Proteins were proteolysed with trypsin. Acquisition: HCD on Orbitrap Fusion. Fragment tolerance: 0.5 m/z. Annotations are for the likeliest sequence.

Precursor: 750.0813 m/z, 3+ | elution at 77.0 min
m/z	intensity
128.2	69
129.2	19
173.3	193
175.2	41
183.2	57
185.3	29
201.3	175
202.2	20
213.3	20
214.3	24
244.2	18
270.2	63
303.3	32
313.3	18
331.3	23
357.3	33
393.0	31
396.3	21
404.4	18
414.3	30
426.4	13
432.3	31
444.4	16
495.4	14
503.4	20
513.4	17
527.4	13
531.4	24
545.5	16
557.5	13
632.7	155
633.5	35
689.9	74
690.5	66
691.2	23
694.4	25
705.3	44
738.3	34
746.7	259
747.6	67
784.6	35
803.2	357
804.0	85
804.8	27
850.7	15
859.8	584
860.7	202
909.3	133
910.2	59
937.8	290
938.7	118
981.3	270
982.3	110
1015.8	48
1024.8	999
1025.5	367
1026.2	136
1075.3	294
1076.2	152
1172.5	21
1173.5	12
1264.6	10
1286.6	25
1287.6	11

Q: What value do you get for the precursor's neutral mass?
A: 2247.222 Da, found by subtracting 1.00728 from the m/z and multiplying the difference by 3.

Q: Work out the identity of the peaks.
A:
y1 175.2
y6 784.6
y6++ 393.0
y10++ 632.7
y11++ 689.9
y12++ 746.7
y13++ 803.2
y14++ 859.8
y15++ 909.3
y16++ 937.8
y18++ 1024.8
y19++ 1075.3
b2 201.3
b5 432.3
b6 531.4
b2-H2O 183.2
b4-H2O 357.3
b5-H2O 414.3
a2 173.3
y17++ or b18++ 981.3

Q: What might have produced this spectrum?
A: VTSSGVLLLDNYSDRIQVLR, 0.99

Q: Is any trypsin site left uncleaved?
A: 1 in total, after R15.

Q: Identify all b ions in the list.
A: b2, b5 and b6.